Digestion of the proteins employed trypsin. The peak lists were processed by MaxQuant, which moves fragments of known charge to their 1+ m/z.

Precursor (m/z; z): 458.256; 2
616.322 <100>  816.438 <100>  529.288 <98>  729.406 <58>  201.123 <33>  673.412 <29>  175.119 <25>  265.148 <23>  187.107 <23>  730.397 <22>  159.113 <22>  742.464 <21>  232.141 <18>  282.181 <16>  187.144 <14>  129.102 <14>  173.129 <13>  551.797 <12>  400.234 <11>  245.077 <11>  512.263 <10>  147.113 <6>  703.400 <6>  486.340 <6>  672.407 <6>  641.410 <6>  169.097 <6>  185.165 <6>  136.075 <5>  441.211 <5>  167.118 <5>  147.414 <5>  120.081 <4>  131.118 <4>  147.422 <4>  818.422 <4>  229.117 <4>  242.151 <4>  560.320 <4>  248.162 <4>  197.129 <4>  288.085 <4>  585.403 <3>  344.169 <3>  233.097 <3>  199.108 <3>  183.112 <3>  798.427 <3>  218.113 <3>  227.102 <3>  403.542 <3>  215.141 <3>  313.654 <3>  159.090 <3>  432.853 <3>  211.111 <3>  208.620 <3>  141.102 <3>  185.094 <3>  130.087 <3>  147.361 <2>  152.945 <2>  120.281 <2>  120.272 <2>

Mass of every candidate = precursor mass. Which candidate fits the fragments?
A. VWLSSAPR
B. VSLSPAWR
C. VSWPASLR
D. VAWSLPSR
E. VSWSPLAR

The answer is B.

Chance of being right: 98%
Annotated peaks:
159.090 → immonium W
159.113 → a2
169.097 → b2-H2O
173.129 → internal SL-CO
175.119 → y1
183.112 → internal SL-H2O
185.094 → internal SP
187.107 → b2
201.123 → internal SL
265.148 → y4++
282.181 → b3-H2O
344.169 → y2-NH3
512.263 → y4-NH3
529.288 → y4
616.322 → y5
729.406 → y6
798.427 → y7-H2O
816.438 → y7